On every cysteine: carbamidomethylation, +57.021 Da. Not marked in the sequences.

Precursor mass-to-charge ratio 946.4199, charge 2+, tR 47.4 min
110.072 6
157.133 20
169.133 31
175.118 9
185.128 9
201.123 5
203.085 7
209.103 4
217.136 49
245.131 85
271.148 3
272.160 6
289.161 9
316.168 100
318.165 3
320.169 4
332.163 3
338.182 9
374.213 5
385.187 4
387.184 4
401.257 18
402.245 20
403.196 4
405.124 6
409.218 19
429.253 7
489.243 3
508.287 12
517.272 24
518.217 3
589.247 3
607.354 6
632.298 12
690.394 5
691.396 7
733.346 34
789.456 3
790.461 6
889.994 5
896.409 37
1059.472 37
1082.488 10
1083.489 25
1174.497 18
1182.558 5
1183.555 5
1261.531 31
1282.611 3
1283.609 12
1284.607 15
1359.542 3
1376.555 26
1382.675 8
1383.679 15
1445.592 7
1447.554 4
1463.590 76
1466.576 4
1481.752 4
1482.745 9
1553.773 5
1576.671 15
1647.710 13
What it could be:
- LMAISDSDYYTDDINR	confident
Modified residues: none; Molecular formula: C80H122N20O31S; Theoretical neutral mass: 1890.8306 Da; Backbone bonds with an ion: 14 of 15; Measured neutral mass: 1890.825 Da; Residues the ladder does not order: L1-M2
Peak assignments:
157.133	internal AI-CO
175.118	y1
185.128	internal AI
201.123	internal IS
203.085	internal MA
217.136	a2
245.131	b2
272.160	internal AIS
289.161	y2
316.168	b3
387.184	internal AISD
401.257	a4
402.245	y3
405.124	internal SDSD
429.253	b4
517.272	y4
632.298	y5
733.346	y6
896.409	y7
1059.472	y8
1174.497	y9
1261.531	y10
1359.542	y11-NH3
1376.555	y11
1463.590	y12
1576.671	y13
1647.710	y14

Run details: The sample comes from Homo sapiens. MS2 fragmentation method: HCD.